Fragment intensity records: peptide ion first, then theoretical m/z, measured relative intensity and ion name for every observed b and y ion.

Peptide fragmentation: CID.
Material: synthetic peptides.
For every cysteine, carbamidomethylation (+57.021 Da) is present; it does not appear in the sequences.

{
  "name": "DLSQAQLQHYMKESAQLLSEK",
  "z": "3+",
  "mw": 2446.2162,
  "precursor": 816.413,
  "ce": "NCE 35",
  "mz_values": [1443.705,1426.725,1315.610,1263.661,1184.569,1151.063,1132.621,1110.060,1086.541,1066.544,1043.025,1021.506,1004.526,1002.515,986.483,966.996,929.941,902.967,884.447,875.483,865.912,846.425,830.393,788.451,786.877,782.395,756.389,717.414,713.866,643.305,632.334,589.356,566.814,515.246,511.257,502.767,476.271,444.209,438.245,363.187,316.150],
  "intensity_values": [1,1,12,5,3,3,9,84,7,30,6,12,27,100,12,43,8,41,5,17,2,15,2,26,13,30,8,13,17,6,7,5,7,7,2,2,6,1,2,9,3],
  "annotation": ["b12","y12","b11","y11","b10","b20++","y10","y19++","b19++","y18++","b18++","b9","y9","y17++","b17++","y16++","b16++","y15++","b8","y8","b15++","y14++","b14++","y7","b13++","y13++","b7","y6","y12++","b6","y11++","y5","y10++","b5","b9++","y9++","y4","b4","y8++","y3","b3"]
}

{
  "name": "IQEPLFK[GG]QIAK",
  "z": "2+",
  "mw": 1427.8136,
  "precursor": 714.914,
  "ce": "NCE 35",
  "mz_values": [1282.715,1211.678,1187.678,1098.594,1058.636,970.536,961.583,848.499,728.398,701.430,658.372,641.861,606.343,594.343,581.329,549.801,529.821,485.771,481.295,468.245,459.293,424.753,371.193,331.234,242.150,218.150],
  "intensity_values": [7,3,48,1,100,6,4,11,7,18,18,4,2,10,6,2,24,4,3,2,10,2,33,3,17,2],
  "annotation": ["b10","b9","y9","b8","y8","b7","y7","y6","b6","y5","y10++","b10++","b9++","y9++","b5","b8++","y8++","b7++","y7++","b4","y4","y6++","b3","y3","b2","y2"]
}

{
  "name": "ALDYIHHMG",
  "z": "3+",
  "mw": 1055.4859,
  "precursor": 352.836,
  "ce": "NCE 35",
  "mz_values": [493.232,481.198,436.690,425.714,379.176,344.139,185.128],
  "intensity_values": [32,2,100,3,4,4,11],
  "annotation": ["y8++","y4","y7++","b7++","y6++","y3","b2"]
}

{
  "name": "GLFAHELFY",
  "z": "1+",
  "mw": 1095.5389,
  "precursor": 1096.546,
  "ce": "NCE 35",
  "mz_values": [926.441,915.472,779.372,768.404,708.335,655.320,526.277],
  "intensity_values": [3,100,3,60,7,32,8],
  "annotation": ["y7","b8","y6","b7","y5","b6","b5"]
}

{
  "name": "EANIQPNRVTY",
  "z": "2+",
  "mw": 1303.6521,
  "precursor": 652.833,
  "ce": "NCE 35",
  "mz_values": [1123.585,1104.580,1022.538,990.537,923.469,877.453,767.368,749.394,562.296,556.273,552.793,538.298,511.773,495.772,462.238,439.230,428.214,382.197,315.130,283.129,201.087],
  "intensity_values": [8,4,19,4,7,29,1,100,68,19,10,13,5,4,2,3,13,23,9,15,2],
  "annotation": ["b10","y9","b9","y8","b8","y7","b7","y6","b10++","b5","y9++","y4","b9++","y8++","b8++","y7++","b4","y3","b3","y2","b2"]
}

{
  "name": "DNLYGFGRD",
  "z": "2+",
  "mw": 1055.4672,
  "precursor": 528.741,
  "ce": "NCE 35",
  "mz_values": [923.437,827.405,767.336,714.321,710.314,563.246,551.257,506.225,494.236,471.227,462.222,414.206,357.664,347.167,343.161,290.146,230.077],
  "intensity_values": [6,22,2,90,12,6,100,48,21,16,35,12,2,29,49,4,39],
  "annotation": ["b8","y7","b7","y6","b6","b5","y5","b4","y4","y8++","b8++","y7++","y6++","y3","b3","y2","b2"]
}

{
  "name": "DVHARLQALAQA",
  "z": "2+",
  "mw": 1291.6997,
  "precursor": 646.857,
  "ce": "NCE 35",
  "mz_values": [1075.601,1004.564,941.553,891.480,870.516,820.442,714.414,692.384,602.333,601.330,589.344,579.300,539.809,538.304,502.785,473.272,446.243,423.199,410.725,402.235,352.162,289.151,218.114],
  "intensity_values": [23,25,4,11,3,16,1,4,100,4,5,4,17,32,19,7,6,2,1,3,3,7,4],
  "annotation": ["b10","b9","y9","b8","y8","b7","y7","b6","b11++","y6","y11++","b5","y10++","b10++","b9++","y5","b8++","b4","b7++","y4","b3","y3","y2"]
}

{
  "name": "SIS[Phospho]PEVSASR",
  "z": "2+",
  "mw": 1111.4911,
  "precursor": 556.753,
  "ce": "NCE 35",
  "mz_values": [938.387,912.382,851.355,780.318,745.384,693.286,648.331,594.217,519.289,513.237,465.174,456.695,420.220,373.196,368.122,333.188,324.669,262.151,260.148,201.123,175.119],
  "intensity_values": [7,85,5,5,100,18,12,14,37,22,13,52,93,10,57,12,2,12,3,39,9],
  "annotation": ["b9","y8","b8","b7","y7","b6","y6","b5","y5","y9++","b4","y8++","y4","y7++","b3","y3","y6++","y2","y5++","b2","y1"]
}

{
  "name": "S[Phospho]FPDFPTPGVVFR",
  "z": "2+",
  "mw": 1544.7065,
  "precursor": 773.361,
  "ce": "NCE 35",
  "mz_values": [1231.647,1224.534,1134.594,1125.465,1019.567,872.499,872.323,689.861,674.398,616.327,577.346,527.154,520.324,510.287,421.256,322.187,315.074],
  "intensity_values": [3,1,3,2,9,69,1,2,35,100,10,3,1,4,8,4,1],
  "annotation": ["y11","b11","y10","b10","y9","y8","b7","y12++","y6","y11++","y5","b4","y4","y9++","y3","y2","b2"]
}

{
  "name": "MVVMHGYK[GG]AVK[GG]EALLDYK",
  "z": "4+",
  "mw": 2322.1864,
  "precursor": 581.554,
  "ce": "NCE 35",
  "mz_values": [931.992,893.461,863.462,851.451,836.919,834.951,736.879,731.389,726.368,722.408,698.366,672.013,665.344,655.305,651.371,633.671,632.351,621.664,615.810,598.284,596.832,595.976,566.276,558.281,556.970,547.298,538.287,534.602,530.757,502.616,491.588,425.203,310.176,231.116],
  "intensity_values": [1,4,3,2,1,2,3,45,2,5,100,15,7,1,3,3,2,6,3,1,2,1,3,3,1,2,4,3,2,1,2,2,11,5],
  "annotation": ["y14++","b14++","y13++","y7","b13++","y12++","b11++","y17+++","b17+++","y6","y16+++","b16+++","y15+++","b6","y5","b15+++","y10++","y14+++","b10++","b5","y9++","b14+++","b9++","b13+++","y12+++","y8++","y4","b12+++","b8++","y11+++","b11+++","y3","y2","b2"]
}

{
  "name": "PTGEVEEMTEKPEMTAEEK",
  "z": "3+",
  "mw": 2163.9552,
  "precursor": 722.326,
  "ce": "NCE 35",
  "mz_values": [1292.604,1231.551,1191.556,1103.456,1062.514,1034.458,1009.932,983.935,974.414,955.424,945.411,934.419,890.903,873.366,841.368,837.366,776.847,742.325,712.326,708.323,664.806,646.806,613.283,596.282,577.283,531.760,484.240,467.713,385.172,276.155],
  "intensity_values": [2,2,2,6,5,52,2,100,4,6,4,33,24,3,19,2,10,3,8,5,2,4,3,1,2,6,4,5,4,3],
  "annotation": ["y11","b11","y10","b10","y9","y18++","b18++","y17++","b9","y16++","b17++","y8","y15++","b8","y14++","y7","y13++","b7","y12++","y6","b12++","y11++","b6","y10++","y5","y9++","b5","y8++","b4","y2"]
}

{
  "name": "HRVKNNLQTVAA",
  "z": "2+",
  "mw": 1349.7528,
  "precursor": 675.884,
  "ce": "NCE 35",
  "mz_values": [1057.600,990.559,862.501,749.417,635.374,631.360,607.354,595.841,546.307,529.304,521.331,495.783,489.267,393.236,294.167],
  "intensity_values": [2,9,6,2,6,50,2,100,16,2,6,9,2,3,6],
  "annotation": ["y10","b8","b7","b6","b5","b11++","y11++","b10++","b9++","y10++","b4","b8++","y5","b3","b2"]
}

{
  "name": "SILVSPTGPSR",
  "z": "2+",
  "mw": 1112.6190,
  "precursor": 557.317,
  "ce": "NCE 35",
  "mz_values": [913.510,800.426,755.430,701.358,698.408,614.326,517.273,500.308,457.259,416.225,413.276,400.717,359.204,351.182,314.207,201.123],
  "intensity_values": [25,39,1,100,2,46,1,22,43,3,35,2,2,3,36,12],
  "annotation": ["y9","y8","b8","y7","b7","y6","y5","b5","y9++","y4","b4","y8++","y3","y7++","b3","b2"]
}

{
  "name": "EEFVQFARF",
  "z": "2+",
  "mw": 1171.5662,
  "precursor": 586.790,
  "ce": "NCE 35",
  "mz_values": [1007.495,914.488,851.393,780.356,767.420,668.352,633.288,540.293,522.269,505.229,504.251,457.748,406.161,393.224,384.214,334.679,322.187,259.092,166.086],
  "intensity_values": [8,19,8,5,21,100,7,80,3,13,57,13,5,37,4,1,33,6,1],
  "annotation": ["b8","y7","b7","b6","y6","y5","b5","y4","y8++","b4","b8++","y7++","b3","y3","y6++","y5++","y2","b2","y1"]
}